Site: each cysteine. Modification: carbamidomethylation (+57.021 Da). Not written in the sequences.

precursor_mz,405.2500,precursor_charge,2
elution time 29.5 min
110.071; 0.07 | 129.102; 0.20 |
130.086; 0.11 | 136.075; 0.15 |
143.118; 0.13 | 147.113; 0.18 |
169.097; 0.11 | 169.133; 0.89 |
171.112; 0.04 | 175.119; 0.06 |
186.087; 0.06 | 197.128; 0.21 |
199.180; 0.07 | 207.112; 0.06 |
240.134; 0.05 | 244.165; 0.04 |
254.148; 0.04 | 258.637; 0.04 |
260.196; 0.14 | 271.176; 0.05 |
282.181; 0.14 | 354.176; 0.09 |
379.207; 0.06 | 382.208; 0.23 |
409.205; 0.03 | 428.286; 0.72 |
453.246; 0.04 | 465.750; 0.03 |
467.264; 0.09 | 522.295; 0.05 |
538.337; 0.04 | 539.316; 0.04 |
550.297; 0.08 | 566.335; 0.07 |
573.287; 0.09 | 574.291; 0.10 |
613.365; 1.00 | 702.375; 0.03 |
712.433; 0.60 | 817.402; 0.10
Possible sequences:
1. PVGQPALK [highly likely, 90%]
Modified residues: none
Elemental formula: C37H64N10O10
Mass error: +5.9 ppm
Backbone bonds with an ion: 6 of 7
Explained peaks:
y1-H2O 129.102
y1-NH3 130.086
y1 147.113
PA internal 169.097
a2 169.133
GQ internal 186.087
b2 197.128
b3 254.148
y2 260.196
PAL internal 282.181
GQPA internal 354.176
b4 382.208
y4 428.286
y5-NH3 539.316
b6 550.297
y6 613.365
y7 712.433

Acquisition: Organism(s): Homo sapiens. Fragmented by HCD.